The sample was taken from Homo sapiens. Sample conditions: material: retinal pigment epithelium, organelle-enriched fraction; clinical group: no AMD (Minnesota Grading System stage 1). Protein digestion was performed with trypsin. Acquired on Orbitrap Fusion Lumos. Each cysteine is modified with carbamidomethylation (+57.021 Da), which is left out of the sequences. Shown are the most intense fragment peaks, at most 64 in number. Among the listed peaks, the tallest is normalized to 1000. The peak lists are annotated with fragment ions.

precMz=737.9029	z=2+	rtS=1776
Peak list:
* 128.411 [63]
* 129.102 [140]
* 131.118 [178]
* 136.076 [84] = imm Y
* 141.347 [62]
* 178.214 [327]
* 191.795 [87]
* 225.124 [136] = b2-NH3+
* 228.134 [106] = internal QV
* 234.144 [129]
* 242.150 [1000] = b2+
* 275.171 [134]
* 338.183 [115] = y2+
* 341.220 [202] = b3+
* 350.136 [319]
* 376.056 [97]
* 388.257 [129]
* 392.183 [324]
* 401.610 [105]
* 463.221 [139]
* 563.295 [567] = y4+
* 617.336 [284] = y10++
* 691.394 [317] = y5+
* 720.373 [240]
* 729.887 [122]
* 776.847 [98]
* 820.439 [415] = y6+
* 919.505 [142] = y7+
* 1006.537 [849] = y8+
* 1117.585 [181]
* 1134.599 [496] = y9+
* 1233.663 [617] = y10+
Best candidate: LQVQSVEKPQYR, probability 99%
PTMs: none
Chemical formula: C65H107N19O20
Bonds covered: 8 of 11
Protein match: Mitochondrial basic amino acids transporter (SLC25A29, Q8N8R3)
Organism: Homo sapiens
Order not fixed by the main ion series: L1-Q2, P9-Q10, Y11-R12